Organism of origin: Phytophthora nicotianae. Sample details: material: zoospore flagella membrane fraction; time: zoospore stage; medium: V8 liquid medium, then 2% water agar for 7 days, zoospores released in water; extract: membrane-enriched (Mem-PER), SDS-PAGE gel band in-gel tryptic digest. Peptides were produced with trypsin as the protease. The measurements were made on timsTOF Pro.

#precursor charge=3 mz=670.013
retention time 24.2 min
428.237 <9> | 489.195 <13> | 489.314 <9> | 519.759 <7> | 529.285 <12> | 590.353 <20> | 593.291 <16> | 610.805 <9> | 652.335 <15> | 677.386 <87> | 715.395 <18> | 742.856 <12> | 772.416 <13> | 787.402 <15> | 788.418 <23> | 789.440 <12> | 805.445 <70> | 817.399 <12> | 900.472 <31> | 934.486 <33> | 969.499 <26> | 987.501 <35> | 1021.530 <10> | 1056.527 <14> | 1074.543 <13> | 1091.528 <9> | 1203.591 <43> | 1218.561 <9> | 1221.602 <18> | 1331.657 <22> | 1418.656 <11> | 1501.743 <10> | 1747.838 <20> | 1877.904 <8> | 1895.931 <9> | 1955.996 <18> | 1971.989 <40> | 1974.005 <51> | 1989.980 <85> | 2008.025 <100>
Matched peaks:
  590.35 y5
  677.39 y6
  805.45 y7
  934.49 y8
  1021.53 y9
  1747.84 y16
  715.40 b6
  772.42 b7
  900.47 b8
  987.50 b9
  1074.54 b10
  1203.59 b11
  1331.66 b12
  1418.66 b13
  788.42 y7-NH3
  1091.53 y10-NH3
  1877.90 y17-NH3
  969.50 b9-H2O
  1056.53 b10-H2O
  593.29 b11-H2O^2
  2008.03 p
Candidate: IFFHGLGQSSEQSTLQTK, probability 0.99
Calculated mass: 2007.0062 Da
Intensity explained: 63%
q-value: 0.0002
Cleavage: one end was not made by the enzyme
Stretches of unproven order: I1-F2, F3-L6, T14-K18